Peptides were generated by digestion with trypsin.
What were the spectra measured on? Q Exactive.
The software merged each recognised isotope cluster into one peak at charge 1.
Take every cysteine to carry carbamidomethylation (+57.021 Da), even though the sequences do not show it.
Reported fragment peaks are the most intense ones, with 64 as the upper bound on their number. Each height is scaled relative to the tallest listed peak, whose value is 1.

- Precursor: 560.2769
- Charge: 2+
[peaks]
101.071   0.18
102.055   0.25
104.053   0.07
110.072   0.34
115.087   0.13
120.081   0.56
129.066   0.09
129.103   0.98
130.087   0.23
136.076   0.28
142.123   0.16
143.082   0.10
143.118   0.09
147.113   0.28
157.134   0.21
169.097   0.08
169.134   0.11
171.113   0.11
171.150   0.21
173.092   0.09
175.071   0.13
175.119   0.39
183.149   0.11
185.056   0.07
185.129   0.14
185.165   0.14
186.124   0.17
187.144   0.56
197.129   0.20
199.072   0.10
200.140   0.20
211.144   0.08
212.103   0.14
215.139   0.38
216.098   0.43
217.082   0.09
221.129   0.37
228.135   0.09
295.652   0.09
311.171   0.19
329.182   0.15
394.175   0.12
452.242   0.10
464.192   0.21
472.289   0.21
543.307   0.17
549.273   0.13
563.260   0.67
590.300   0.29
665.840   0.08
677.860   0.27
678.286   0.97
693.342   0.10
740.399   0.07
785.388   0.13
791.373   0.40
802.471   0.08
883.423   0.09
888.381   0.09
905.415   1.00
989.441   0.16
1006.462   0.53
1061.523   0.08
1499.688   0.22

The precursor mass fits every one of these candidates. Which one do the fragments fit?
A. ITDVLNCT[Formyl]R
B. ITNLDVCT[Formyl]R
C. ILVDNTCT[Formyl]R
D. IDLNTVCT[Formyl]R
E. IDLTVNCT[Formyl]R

The answer is B. b and y ions matched to peaks: 5 for A, 9 for B, 3 for C, 4 for D and 3 for E.

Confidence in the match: probable
Peak annotations:
  905.415 y7
  678.286 y5
  563.260 y4
  187.144 a2
  1006.462 y8
  791.373 y6
  175.119 y1
  215.139 b2
  464.192 y3
  197.129 b2-18
  311.171 b3-18
  989.441 y8-17
  329.182 b3
  888.381 y7-17